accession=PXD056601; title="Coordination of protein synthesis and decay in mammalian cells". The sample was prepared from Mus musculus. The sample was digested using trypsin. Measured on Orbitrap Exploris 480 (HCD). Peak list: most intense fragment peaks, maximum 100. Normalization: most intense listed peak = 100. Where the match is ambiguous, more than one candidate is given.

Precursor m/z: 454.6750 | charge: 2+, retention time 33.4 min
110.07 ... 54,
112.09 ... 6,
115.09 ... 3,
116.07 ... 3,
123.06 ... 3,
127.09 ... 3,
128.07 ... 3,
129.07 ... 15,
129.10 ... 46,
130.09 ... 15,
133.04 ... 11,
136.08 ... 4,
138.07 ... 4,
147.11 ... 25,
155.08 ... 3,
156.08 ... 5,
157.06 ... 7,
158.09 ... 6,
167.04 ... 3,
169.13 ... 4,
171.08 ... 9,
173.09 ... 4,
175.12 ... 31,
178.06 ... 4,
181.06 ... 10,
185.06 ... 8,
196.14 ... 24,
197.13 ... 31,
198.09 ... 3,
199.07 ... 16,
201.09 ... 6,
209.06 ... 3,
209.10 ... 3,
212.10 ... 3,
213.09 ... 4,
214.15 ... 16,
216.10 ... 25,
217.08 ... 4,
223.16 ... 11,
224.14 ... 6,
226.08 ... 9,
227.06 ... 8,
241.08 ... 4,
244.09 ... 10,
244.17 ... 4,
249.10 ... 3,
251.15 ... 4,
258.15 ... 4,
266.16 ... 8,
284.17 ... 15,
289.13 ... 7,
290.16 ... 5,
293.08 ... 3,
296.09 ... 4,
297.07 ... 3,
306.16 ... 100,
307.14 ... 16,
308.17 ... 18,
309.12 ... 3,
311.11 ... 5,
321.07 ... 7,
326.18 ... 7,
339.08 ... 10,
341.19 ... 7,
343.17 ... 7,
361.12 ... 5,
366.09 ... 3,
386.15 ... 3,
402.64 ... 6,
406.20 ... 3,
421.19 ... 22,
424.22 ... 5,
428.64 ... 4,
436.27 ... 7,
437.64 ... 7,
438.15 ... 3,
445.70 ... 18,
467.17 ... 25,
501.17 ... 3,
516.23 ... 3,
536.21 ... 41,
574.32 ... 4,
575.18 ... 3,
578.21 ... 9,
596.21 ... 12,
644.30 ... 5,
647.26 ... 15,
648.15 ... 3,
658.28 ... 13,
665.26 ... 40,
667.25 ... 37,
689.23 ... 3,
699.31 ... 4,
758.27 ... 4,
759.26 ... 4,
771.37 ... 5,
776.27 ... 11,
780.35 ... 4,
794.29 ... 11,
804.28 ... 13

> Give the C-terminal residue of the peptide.
The residue is arginine (R).

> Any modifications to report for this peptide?
No, nothing to report.

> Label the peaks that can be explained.
* 175.12 = y1 +R
* 306.16 = y2 +M
* 421.19 = y3 +D
* 536.21 = y4 +D
* 665.26 = y5 +E
* 794.29 = y6 +E
* 244.09 = b2 +NE
* 158.09 = y1-NH3
* 289.13 = y2-NH3
* 226.08 = b2-H2O
* 227.06 = b2-NH3
* 216.10 = a2
* 112.09 = imm(R-NH3)

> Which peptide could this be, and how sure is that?
NEEDDMR
Estimated confidence: confident, 99%

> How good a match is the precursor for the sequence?
That is an error of +1.4 ppm, since the calculated m/z is 454.6744.

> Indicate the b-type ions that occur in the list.
b2.